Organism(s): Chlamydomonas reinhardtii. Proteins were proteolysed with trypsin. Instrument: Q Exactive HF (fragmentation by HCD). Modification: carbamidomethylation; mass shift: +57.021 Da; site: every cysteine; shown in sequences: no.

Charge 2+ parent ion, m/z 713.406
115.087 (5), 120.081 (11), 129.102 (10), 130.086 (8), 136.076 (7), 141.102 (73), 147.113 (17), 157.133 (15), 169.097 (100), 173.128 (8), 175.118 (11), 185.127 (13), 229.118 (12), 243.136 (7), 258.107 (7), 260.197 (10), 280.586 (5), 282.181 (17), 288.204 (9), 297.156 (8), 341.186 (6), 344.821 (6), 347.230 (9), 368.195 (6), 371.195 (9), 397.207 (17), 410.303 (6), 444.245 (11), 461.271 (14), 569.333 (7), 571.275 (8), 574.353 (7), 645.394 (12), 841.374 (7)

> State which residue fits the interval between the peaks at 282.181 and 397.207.
The spacing comes out at 115.026. That corresponds to aspartate (D), residue mass 115.027.

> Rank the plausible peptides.
PALDAALEALNSIK (firm, 99%)

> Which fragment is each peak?
y1-18 129.10, y1-17 130.09, a2 141.10, y1 147.11, int(AL-28) 157.13, b2 169.10, int(AL) 185.13, int(LD) 229.12, int(LE) 243.14, int(DAA) 258.11, y2 260.20, b3 282.18, y3 347.23, int(ALDA) 371.20, b4 397.21, y4-17 444.25, y4 461.27, y5 574.35, y6 645.39